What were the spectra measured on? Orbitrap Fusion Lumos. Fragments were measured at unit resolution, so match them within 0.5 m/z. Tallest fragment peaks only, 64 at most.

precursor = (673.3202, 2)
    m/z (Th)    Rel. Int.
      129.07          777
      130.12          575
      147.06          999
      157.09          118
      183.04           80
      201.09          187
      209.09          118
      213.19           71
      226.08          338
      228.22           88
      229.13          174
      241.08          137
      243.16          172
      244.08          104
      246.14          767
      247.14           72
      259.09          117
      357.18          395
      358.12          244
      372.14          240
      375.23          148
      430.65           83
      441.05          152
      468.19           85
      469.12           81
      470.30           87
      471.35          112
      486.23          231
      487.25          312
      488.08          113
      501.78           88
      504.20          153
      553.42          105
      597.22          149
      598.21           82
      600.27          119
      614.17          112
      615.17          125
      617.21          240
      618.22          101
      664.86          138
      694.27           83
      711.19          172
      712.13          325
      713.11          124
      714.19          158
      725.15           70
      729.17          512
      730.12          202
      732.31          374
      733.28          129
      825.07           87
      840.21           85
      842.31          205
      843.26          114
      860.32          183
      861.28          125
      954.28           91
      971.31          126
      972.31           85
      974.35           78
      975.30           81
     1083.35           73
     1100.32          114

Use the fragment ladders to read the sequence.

Precursor m/z 673.3202 at 2+ works out to 1344.626 Da neutral mass.

Beginning at water plus a proton (19.018), read the y ions from the C-terminus:
y1 147.06: +128.04 = K/Q
y2 246.14: +99.08 = V
y3 375.23: +129.09 = E
y4 504.20: +128.97 = E
y5 617.21: +113.01 = L/I
y6 732.31: +115.10 = D
y7 860.32: +128.01 = K/Q
y8 974.35: +114.03 = N
Step from the final y ion to the whole peptide (MH+): 371.28 = a stretch of undetermined residues

The b ions, taken from the N-terminus, build up from a proton (1.007):
b2 241.08: +240.07 = a gap that could be C + H
b3 372.14: +131.06 = M
b5 614.17: +242.03 = a gap that could be E + L/I, or K/Q + N
b6 729.17: +115.00 = D
b7 842.31: +113.14 = L/I
b8 971.31: +129.00 = E
b9 1100.32: +129.01 = E
Remaining mass between the last b ion and MH+ - H2O: 227.30 = a gap that could be A + R, or K/Q + V, or L/I + N

These steps get as far as [240.07]MN(K/Q)DLEEV(K/Q), leaving the gaps open. Read L as L or I.

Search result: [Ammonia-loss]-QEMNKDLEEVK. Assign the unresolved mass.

[Ammonia-loss]-QE weighs 240.075, for the gap of 240.07.
The whole peptide comes to 1344.623 Da, against 1344.626 measured.

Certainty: 0.99
Peak identities:
y1-H2O	129.07
y1	147.06
a2	213.19
y2-NH3	229.13
b2	241.08
y2	246.14
y3-H2O	357.18
b3	372.14
y3	375.23
y7++	430.65
b4-H2O	468.19
y4	504.20
y9++	553.42
b5-NH3	597.22
y5-NH3 or b10++	600.27
b5	614.17
y5	617.21
y5 iso1	618.22
b6-H2O	711.19
b6	729.17
b6 iso1	730.12
y6	732.31
y6 iso1	733.28
b7	842.31
b7 iso1	843.26
y7	860.32
y7 iso1	861.28
b8-NH3	954.28
b8	971.31
b8 iso1	972.31
y8	974.35
b9-NH3	1083.35
b9	1100.32